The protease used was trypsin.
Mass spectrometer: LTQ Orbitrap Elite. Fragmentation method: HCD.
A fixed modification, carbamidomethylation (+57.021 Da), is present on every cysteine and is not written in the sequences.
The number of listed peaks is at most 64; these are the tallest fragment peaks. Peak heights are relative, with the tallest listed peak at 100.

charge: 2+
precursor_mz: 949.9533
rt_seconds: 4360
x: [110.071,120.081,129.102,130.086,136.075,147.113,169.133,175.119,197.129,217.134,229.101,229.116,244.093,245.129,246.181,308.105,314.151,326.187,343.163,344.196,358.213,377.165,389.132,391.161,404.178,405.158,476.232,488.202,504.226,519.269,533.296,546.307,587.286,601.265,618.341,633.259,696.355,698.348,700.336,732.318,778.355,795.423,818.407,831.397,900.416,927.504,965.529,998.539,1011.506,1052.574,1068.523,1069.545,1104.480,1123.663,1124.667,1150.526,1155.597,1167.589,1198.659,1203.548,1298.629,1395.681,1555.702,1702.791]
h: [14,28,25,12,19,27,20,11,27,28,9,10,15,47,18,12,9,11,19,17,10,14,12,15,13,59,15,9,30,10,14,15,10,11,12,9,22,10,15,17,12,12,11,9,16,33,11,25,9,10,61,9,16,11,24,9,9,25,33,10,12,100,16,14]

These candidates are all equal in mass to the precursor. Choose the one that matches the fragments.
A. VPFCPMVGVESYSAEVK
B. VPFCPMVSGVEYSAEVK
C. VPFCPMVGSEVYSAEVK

Final answer: C, VPFCPMVGSEVYSAEVK. Matched b and y fragment ions: 20 for A, 19 for B and 22 for C.

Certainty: 99%
Fragment annotation:
y13: 1395.681
y10: 1068.523
internal PFC: 405.158
internal PF: 245.129
b4: 504.226
internal PF-CO: 217.134
imm. F: 120.081
y1: 147.113
b2: 197.129
y11: 1167.589
y1-H2O: 129.102
y6: 696.355
a2: 169.133
imm. Y: 136.075
y2: 246.181
b6: 732.318
b3: 344.196
y16++: 900.416
b10: 1104.480
y14: 1555.702
a4: 476.232
y15: 1702.791
y5: 533.296
y14++: 778.355
internal FC: 308.105
y12: 1298.629
y1-NH3: 130.086
internal CPM: 389.132
y7: 795.423
internal PMVGSE: 601.265
b3-H2O: 326.187
internal EV: 229.116
y13++: 698.348
b11: 1203.548
internal CPMV: 488.202
y9: 1011.506
internal PM: 229.101
b7: 831.397